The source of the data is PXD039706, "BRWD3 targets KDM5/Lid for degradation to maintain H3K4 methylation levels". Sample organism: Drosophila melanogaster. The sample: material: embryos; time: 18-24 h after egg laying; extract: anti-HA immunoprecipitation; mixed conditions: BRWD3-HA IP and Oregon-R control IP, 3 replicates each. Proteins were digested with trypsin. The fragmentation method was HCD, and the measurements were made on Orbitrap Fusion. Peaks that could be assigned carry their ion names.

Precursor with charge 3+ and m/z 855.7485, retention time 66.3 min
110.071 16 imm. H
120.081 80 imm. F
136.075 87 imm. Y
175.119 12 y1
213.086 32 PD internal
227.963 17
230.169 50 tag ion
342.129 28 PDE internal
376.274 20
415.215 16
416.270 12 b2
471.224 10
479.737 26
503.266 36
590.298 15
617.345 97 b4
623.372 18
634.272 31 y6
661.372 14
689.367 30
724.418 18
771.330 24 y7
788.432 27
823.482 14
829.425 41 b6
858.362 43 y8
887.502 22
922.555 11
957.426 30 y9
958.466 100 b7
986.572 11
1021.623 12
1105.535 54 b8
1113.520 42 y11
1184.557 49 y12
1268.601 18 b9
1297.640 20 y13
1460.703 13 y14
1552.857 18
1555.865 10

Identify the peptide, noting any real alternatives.
(+229.16)-SVSNPDEFYLAGVVSHGNGC(+57.02)AR
Confidence in the match: 99%